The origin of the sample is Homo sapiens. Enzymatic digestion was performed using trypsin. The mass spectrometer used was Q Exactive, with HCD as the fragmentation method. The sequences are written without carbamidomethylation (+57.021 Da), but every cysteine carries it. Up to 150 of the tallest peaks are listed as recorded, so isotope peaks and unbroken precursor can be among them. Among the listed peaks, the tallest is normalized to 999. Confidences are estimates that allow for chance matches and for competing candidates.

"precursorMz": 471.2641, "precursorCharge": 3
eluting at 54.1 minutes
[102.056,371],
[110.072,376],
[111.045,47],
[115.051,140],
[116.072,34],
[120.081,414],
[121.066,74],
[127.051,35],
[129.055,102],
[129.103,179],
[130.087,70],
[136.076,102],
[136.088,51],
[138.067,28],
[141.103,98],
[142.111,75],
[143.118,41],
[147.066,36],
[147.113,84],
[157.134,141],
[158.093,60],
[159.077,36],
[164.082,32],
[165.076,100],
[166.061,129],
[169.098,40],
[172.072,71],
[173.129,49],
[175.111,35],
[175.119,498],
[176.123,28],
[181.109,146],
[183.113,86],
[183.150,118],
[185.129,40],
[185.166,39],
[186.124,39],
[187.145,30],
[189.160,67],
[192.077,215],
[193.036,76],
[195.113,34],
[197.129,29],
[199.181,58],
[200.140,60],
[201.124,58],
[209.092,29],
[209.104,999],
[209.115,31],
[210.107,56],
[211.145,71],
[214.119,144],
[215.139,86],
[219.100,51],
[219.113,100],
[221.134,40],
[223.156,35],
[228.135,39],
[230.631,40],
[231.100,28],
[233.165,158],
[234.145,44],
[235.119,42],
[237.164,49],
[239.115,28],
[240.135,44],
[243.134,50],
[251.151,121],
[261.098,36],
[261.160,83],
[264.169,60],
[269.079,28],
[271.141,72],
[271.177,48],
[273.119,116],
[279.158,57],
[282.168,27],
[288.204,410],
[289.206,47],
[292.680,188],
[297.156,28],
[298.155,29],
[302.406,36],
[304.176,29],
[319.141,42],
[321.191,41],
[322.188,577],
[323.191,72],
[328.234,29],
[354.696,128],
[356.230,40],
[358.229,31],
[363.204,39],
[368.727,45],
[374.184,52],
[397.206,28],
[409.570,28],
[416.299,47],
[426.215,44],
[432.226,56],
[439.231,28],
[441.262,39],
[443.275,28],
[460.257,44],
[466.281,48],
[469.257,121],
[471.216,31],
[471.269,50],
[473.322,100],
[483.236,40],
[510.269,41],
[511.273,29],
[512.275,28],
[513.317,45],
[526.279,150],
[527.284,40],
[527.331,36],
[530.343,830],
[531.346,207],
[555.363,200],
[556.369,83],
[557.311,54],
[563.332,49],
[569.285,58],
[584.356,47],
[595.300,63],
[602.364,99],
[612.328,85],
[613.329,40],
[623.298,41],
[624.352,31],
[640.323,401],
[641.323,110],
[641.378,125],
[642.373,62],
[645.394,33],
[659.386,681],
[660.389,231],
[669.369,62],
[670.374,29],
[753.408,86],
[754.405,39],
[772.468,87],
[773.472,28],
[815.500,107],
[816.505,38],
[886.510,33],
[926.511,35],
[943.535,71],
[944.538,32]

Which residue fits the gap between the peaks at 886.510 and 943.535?
Between the peaks lies a gap of 57.025, matching glycine (G), for which the residue mass is 57.021.

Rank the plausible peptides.
AHLFGNLEK[GG]LR
Confidence in the match: very strong

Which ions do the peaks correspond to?
m/z 175.119: y1
m/z 288.204: y2
m/z 530.343: y3
m/z 659.386: y4
m/z 772.468: y5
m/z 886.510: y6
m/z 943.535: y7
m/z 209.104: b2
m/z 322.188: b3
m/z 469.257: b4
m/z 526.279: b5
m/z 640.323: b6
m/z 753.408: b7
m/z 158.093: y1-17
m/z 271.177: y2-17
m/z 513.317: y3-17
m/z 641.378: y4-18
m/z 321.191: y4-18(2+)
m/z 926.511: y7-17
m/z 304.176: b3-18
m/z 623.298: b6-17
m/z 181.109: a2
m/z 441.262: a4
m/z 612.328: a6
m/z 471.269: p(3+)
m/z 172.072: GN internal
m/z 200.140: NL-28 internal
m/z 215.139: LE-28 internal
m/z 223.156: HL-28 internal
m/z 228.135: NL internal
m/z 233.165: LF-28 internal
m/z 243.134: LE internal
m/z 251.151: HL internal
m/z 261.160: LF internal
m/z 319.141: FGN internal
m/z 328.234: K[GG]L-28 internal
m/z 356.230: K[GG]L internal
m/z 432.226: LFGN internal
m/z 102.056: Imm-E
m/z 110.072: Imm-H
m/z 120.081: Imm-F
m/z 176.123: y1 13C
m/z 210.107: b2 13C
m/z 289.206: y2 13C
m/z 323.191: b3 13C
m/z 527.284: b5 13C
m/z 531.346: y3 13C
m/z 613.329: a6 13C
m/z 641.323: b6 13C
m/z 660.389: y4 13C
m/z 754.405: b7 13C
m/z 773.472: y5 13C
m/z 944.538: y7 13C

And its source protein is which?
Puratrophin-1 (PLEKHG4, Q58EX7), residues 776 to 786.